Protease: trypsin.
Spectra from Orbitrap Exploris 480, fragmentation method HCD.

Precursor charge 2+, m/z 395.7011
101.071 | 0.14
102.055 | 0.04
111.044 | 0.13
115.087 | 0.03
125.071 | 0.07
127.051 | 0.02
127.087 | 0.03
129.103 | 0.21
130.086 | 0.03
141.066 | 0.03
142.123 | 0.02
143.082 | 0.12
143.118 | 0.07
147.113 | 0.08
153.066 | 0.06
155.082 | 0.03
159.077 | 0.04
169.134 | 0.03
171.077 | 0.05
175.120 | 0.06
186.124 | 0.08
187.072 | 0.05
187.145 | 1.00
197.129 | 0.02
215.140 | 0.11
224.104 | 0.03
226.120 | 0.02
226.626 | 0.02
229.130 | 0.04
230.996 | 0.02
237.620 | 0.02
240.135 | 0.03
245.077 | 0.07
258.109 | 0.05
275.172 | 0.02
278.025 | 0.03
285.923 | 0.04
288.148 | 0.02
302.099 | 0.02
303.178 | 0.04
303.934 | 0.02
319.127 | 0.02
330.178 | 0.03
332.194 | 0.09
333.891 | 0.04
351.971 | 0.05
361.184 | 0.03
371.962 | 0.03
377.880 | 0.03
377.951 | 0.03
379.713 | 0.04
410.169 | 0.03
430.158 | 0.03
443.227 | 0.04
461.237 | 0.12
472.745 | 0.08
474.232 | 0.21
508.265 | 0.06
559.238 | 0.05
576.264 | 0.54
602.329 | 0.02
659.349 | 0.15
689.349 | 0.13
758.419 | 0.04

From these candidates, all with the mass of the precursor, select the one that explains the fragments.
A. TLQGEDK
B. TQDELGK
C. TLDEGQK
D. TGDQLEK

C, TLDEGQK. Tally of matched b and y ions: 4 for A, 2 for B, 7 for C and 3 for D.

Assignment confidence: 0.99
What each peak is:
a2 187.145
y5 576.264
y1-H2O 129.103
Imm-Q 101.071
y6 689.349
y4 461.237
b2 215.140
y3 332.194
y1 147.113
internal DE 245.077
internal EG 187.072
y5-NH3 559.238
y4-H2O 443.227
Imm-E 102.055
internal EG-CO 159.077
y1-NH3 130.086
internal DEGQ 430.158
b2-H2O 197.129
internal DEG 302.099
y2 275.172